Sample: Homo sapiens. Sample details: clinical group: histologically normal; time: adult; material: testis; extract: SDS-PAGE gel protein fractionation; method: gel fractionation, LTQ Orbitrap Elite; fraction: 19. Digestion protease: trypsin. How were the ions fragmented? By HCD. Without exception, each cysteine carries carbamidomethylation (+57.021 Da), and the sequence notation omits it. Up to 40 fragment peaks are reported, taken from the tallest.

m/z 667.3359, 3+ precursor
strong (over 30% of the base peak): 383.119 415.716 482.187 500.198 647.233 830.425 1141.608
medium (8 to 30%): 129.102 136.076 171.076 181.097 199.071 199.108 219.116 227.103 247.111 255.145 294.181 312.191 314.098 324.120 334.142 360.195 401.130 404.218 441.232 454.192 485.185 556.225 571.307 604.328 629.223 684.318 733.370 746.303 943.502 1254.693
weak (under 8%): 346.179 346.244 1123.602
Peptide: [+42.0106]-DGDSVMVLPTIPEEEAKK
Reliability: high, 90%
PTMs: acetylation on the N-terminus
Chemical formula: C86H142N20O32S
Monoisotopic mass: 1998.9820 Da
Intensity explained: 62%
Protein's organism: Homo sapiens
Observed mass: 1998.986 Da
Order not shown by the fragments: D1-M6, P9-T10, A16-K18
Peaks accounted for: 346.244 is y3, 604.328 is y5, 733.370 is y6, 830.425 is y7, 415.716 is y7^2, 943.502 is y8, 1141.608 is y10, 571.307 is y10^2, 1254.693 is y11, 647.233 is b6, 746.303 is b7, 129.102 is y1-18, 1123.602 is y10-18, 629.223 is b6-18, 181.097 is int(PT-18), 199.108 is int(PT), 227.103 is int(PE), 294.181 is int(LPT-18), 312.191 is int(LPT), 441.232 is int(TIPE), 485.185 is int(PEEE), 556.225 is int(PEEEA), 684.318 is int(PEEEAK)